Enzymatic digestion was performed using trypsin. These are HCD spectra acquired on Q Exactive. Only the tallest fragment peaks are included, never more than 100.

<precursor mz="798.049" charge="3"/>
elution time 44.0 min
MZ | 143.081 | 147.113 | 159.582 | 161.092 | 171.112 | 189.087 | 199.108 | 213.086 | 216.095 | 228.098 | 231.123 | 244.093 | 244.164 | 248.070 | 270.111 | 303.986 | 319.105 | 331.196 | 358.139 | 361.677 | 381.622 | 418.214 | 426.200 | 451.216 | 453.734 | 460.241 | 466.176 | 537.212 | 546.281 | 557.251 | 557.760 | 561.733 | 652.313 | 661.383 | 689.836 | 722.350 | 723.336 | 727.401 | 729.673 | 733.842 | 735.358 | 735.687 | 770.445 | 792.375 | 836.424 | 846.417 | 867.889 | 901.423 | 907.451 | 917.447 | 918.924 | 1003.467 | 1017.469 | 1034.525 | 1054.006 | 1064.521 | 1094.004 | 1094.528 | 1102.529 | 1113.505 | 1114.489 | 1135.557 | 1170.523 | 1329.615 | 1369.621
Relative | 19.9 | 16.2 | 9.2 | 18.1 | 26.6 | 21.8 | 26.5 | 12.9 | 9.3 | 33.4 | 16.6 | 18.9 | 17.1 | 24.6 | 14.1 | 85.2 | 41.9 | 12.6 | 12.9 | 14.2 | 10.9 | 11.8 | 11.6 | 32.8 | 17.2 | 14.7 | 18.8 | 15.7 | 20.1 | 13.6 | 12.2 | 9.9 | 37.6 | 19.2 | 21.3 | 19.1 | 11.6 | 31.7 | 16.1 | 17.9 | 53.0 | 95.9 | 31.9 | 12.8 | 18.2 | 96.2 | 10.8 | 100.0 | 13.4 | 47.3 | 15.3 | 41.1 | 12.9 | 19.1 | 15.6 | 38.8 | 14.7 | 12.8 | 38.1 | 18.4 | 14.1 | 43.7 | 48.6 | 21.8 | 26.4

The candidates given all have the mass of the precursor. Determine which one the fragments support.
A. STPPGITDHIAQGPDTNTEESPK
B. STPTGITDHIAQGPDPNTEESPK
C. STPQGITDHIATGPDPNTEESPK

It's B: STPTGITDHIAQGPDPNTEESPK.

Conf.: very strong
Assigned peaks: 147.11 -> y1, 161.09 -> a2, 189.09 -> b2, 244.16 -> y2, 331.20 -> y3, 426.20 -> b5-18, 451.22 -> y8^2, 460.24 -> y4, 557.25 -> y10^2, 792.38 -> parent-17^3, 867.89 -> y16^2, 901.42 -> y8, 1003.47 -> y19^2, 1054.01 -> y20^2, 1094.00 -> y21-17^2, 1094.53 -> b11, 1102.53 -> y21^2, 1113.51 -> y10, 1114.49 -> b22-18^2, 1170.52 -> y11, 1369.62 -> y13